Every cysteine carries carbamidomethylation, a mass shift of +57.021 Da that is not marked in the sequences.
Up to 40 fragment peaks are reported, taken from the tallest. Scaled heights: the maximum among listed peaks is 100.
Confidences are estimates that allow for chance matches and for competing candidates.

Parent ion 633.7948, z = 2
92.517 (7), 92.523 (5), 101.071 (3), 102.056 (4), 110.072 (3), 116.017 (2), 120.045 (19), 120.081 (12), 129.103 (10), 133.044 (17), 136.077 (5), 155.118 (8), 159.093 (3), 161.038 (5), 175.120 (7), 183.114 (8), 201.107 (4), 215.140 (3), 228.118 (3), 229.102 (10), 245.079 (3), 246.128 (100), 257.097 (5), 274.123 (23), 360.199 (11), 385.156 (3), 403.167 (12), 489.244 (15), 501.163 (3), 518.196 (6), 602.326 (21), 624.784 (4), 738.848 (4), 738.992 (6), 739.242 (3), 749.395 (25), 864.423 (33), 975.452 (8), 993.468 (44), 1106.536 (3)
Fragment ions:
y1 175.12
y3 360.20
y4 489.24
y5 602.33
y6 749.40
y7 864.42
y8 993.47
y9 1106.54
b2 274.12
b3 403.17
b4 518.20
y8-H2O 975.45
b3-H2O 385.16
a1 133.04
a2 246.13
prec-H2O++ 624.78
internal ED 245.08
immonium E 102.06
immonium F 120.08
Top candidate: CLEDFIENAR, probability 99%
Modifications: only the fixed ones | Elemental formula: C53H83N15O19S | Mass error: +3.2 ppm | Matched intensity: 75% | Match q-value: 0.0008 | Observed mass: 1265.575 Da | Order taken from the database: N8-A9

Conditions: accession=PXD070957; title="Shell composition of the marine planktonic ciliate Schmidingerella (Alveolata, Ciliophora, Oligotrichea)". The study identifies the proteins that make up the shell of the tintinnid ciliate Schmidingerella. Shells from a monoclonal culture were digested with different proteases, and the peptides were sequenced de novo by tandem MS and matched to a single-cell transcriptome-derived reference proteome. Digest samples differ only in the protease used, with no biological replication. Peptides were produced with trypsin as the protease. Instrument: Q Exactive (fragmentation by HCD).